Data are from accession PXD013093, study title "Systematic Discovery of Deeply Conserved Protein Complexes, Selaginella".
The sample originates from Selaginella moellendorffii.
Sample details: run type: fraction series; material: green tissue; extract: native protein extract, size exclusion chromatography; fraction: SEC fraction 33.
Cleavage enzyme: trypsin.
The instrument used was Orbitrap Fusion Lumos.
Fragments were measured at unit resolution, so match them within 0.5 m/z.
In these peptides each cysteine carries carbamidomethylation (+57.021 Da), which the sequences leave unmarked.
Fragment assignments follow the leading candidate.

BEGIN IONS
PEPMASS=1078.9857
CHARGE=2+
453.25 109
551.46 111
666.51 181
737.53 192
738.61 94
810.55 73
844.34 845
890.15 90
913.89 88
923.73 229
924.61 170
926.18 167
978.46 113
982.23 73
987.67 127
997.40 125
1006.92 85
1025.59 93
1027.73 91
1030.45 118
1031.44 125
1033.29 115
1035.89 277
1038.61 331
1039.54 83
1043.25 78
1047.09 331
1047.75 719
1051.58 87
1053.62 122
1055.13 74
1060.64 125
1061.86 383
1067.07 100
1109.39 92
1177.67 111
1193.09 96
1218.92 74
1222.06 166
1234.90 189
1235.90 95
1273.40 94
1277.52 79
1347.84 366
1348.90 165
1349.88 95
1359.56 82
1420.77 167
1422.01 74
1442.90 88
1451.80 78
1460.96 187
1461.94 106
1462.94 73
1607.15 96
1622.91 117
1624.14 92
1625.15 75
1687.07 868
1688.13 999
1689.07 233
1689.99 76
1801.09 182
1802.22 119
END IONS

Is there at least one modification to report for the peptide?
Yes. What should be reported: oxidation on M10.

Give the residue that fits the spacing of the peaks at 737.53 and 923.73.
A gap of 186.20 fits tryptophan (W), residue mass 186.08.

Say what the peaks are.
666.51 y6 | 737.53 y7 +A | 923.73 y8 +W | 1347.84 y11 +NM(ox)Y | 1460.96 y12 +L | 1687.07 y14 +PE | 844.34 y14++ | 1801.09 y15 +N | 1035.89 y18++ +PAT | 810.55 b8 | 1234.90 b11 +NM(ox)Y | 1420.77 b12 +W | 1607.15 b14 +AD | 1442.90 y12-H2O | 1053.62 b10-H2O | 551.46 y5 or b6-NH3 | 738.61 y7 iso1 | 1235.90 b11 iso1 | 1348.90 y11 iso1 | 1461.94 y12 iso1 | 1688.13 y14 iso1 | 1802.22 y15 iso1

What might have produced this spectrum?
SPATNPELNM(ox)YWADATMTK
Match probability: 99%